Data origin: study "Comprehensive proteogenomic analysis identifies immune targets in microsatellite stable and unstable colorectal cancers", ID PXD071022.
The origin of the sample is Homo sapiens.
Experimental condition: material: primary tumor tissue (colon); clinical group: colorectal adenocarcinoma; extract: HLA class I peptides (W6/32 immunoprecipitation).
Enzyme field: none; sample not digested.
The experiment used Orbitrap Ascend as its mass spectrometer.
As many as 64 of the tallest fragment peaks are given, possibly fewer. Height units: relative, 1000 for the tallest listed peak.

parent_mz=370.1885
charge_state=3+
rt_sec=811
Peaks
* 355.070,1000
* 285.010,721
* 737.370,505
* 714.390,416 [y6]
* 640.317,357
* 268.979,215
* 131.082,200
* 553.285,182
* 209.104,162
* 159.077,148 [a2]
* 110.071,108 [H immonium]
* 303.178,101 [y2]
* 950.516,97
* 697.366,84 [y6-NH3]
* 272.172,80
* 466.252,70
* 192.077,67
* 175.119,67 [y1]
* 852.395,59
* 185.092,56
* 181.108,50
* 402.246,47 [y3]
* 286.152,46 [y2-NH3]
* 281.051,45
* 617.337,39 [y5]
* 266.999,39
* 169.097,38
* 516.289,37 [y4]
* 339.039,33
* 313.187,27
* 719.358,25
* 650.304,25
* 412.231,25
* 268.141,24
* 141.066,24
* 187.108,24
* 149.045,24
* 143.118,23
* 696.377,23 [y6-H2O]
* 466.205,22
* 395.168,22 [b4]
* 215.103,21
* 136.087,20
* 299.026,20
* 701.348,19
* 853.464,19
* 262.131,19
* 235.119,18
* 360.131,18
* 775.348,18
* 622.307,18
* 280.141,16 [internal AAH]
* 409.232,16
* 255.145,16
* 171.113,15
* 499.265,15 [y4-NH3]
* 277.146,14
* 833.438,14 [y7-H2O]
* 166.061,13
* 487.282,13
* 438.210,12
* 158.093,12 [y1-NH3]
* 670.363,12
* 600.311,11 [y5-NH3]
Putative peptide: DAAHPTNVQR
Confidence in the match: 99%
Modified residues: none | Chemical formula: C45H73N17O16 | Precursor mass error: +1.4 ppm | Intensity explained: 21% | Cleavages seen: 6 of 9 | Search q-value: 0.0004 | Precursor neutral mass: 1107.544 Da | Residues whose order the peaks leave open: D1-H4
Probable second peptide in the scan: SAVDPSSGHPR/3 at m/z 370.52, with y2 (272.172), y3 (409.232), y4 (466.252), y5 (553.285), y6 (640.317), y7 (737.370), y8 (852.395)